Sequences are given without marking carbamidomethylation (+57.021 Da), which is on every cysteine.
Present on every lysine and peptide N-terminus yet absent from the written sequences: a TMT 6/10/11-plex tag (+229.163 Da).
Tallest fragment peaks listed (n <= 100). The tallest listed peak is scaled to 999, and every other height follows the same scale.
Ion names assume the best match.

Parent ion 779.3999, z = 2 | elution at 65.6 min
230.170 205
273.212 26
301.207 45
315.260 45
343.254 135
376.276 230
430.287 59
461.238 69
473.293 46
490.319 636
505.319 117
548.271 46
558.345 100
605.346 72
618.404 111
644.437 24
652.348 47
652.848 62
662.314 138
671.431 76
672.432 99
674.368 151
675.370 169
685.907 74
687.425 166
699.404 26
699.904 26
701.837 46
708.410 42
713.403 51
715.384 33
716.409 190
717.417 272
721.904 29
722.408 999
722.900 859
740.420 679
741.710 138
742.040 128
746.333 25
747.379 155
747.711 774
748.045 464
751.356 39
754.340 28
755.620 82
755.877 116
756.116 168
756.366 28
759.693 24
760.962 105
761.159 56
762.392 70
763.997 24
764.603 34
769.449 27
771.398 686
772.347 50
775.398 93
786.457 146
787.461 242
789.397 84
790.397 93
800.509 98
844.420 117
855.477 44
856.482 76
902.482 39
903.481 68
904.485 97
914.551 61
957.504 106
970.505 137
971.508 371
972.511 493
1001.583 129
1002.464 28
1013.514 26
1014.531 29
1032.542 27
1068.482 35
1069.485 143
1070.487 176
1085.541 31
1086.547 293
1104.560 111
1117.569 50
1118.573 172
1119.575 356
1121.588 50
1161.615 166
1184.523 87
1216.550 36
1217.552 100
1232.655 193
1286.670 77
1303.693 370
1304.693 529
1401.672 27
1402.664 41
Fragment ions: 376.276 is y1 +K, 490.319 is y2 +N, 605.346 is y3 +D, 772.347 is y4 +S[Phospho], 343.254 is b1 +I, 430.287 is b2 +S, 558.345 is b3 +Q, 671.431 is b4 +L, 786.457 is b5 +D, 1068.482 is b7 +S[Phospho]D, 473.293 is y2-NH3, 674.368 is y4-H3PO4, 754.340 is y4-H2O, 789.397 is y5-H3PO4, 902.482 is y6-H3PO4, 1117.569 is y8-H3PO4, 855.477 is b6-H3PO4, 970.505 is b7-H3PO4, 315.260 is a1, 230.170 is cleaved tag
Peptide: ISQLDS[Phospho]DNK (90%)
Molecular formula: C57[13C]8H111N14[15N]2O25P; Calculated mass: 1556.7853 Da; Error: -0.0 ppm; Bond coverage: 8 of 8; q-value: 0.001; Protein match: Uncharacterized protein (PF3D7_1327300, A0A5K1K8E0); Taxon: Plasmodium falciparum; Neutral mass: 1556.785 Da; Residues whose order the peaks leave open: none

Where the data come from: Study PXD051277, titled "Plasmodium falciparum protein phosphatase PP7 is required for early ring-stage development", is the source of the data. Species sampled: Plasmodium falciparum 3D7. Experimental condition: strain: 3D7 DiCre PP7-HA:loxP; material: schizonts (saponin-lysed parasite pellet); medium: RPMI 1640 with Albumax II in human erythrocytes; extract: SMOAC phosphopeptide enrichment, basic reversed-phase fractionation; tmt channels: vehicle (DMSO) vs rapamycin-induced PP7 disruption, 5 each; fraction: fraction 4. The digestion used trypsin. Instrument = Orbitrap Eclipse; fragmentation = CID.